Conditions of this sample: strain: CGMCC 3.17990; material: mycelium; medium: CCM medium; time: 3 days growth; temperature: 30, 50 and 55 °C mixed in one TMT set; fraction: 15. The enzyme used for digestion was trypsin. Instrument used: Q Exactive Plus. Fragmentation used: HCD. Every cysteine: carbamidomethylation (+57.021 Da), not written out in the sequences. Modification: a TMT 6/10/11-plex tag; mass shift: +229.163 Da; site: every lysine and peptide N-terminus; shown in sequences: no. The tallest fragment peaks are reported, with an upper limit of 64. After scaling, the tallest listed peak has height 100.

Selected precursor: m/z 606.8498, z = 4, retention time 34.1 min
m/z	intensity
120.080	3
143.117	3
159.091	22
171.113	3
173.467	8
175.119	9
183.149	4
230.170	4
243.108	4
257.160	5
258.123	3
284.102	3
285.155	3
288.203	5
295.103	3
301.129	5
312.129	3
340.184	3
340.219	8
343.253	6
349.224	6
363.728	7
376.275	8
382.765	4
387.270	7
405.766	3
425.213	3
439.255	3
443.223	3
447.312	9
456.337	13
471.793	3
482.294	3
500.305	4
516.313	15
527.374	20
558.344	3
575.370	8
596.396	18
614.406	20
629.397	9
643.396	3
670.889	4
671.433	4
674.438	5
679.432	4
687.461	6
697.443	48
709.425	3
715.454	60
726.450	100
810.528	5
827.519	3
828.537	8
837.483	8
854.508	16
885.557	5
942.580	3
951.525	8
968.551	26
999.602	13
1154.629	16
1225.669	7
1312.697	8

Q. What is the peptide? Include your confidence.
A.
1. ILASTLGGGLSAWNQPIEVIR, 0.99

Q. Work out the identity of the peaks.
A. int. LG-CO at 143.117; W immonium at 159.091; int. LG at 171.113; y1 at 175.119; intact tag at 230.170; int. NQ at 243.108; int. AW at 258.123; int. LGGG at 285.155; y2 at 288.203; int. WN at 301.129; int. PIE at 340.184; b1 at 343.253; y6++ at 363.728; y3 at 387.270; int. PIEV at 439.255; b2 at 456.337; y4 at 516.313; b3 at 527.374; b4-H2O at 596.396; b4 at 614.406; y5 at 629.397; a5 at 687.461; b5-H2O at 697.443; y6-NH3 at 709.425; b5 at 715.454; y6 at 726.450; b6-H2O at 810.528; b6 at 828.537; y7-NH3 at 837.483; y7 at 854.508; b7 at 885.557; b8 at 942.580; y8-NH3 at 951.525; y8 at 968.551; b9 at 999.602; y9 at 1154.629; y10 at 1225.669; y11 at 1312.697

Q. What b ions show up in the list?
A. b1, b2, b3, b4, b5, b6, b7, b8 and b9.